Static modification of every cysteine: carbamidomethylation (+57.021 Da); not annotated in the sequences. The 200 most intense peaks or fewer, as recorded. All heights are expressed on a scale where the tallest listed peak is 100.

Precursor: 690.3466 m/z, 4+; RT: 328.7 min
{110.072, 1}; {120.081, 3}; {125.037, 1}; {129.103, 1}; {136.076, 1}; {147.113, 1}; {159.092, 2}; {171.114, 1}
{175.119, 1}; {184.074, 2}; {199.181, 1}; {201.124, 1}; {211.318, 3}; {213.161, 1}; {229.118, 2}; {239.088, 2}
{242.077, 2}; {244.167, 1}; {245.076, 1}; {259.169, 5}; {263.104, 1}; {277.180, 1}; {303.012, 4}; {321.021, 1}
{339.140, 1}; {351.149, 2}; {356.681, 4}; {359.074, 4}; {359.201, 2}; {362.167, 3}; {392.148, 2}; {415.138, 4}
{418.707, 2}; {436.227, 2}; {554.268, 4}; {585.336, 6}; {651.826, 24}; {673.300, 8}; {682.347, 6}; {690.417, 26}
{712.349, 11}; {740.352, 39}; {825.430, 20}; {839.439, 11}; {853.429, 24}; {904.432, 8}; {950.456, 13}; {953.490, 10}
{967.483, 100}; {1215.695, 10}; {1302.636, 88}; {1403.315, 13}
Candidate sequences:
* ERGPNWIVEDFLPTHPFFVNMGR [90%]
Modifications: none
Explained intensity: 70%
Backbone bonds with an ion: 6 of 22
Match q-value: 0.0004
Annotated peaks: immonium H = 110.072, immonium F = 120.081, immonium W = 159.092, y1 = 175.119, internal-VE-CO = 201.124, internal-IV = 213.161, internal-VE = 229.118, internal-ED = 245.076, internal-DF = 263.104, b6-NH3²⁺ = 362.167, b7-NH3²⁺ = 418.707, b5 = 554.268, y11²⁺ = 651.826, a6 = 712.349, b6 = 740.352, a7 = 825.430, b7 = 853.429, y8-NH3 = 950.456, y8 = 967.483, y11 = 1302.636

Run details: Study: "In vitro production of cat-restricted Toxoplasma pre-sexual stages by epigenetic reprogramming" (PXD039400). Species listed for the study: Homo sapiens and Toxoplasma gondii RH. Experimental condition: strain: RH AP2XII-1 mAID / AP2XI-2 mAID; material: infected human foreskin fibroblast cells; genotype: AP2XII-1 and AP2XI-2 conditional double knockdown (auxin-inducible degron); treatment: indole-3-acetic acid (AP2 depletion); time: 48 h; medium: DMEM with 10% fetal bovine serum. Digest: trypsin. The mass spectrometer was Q Exactive HF.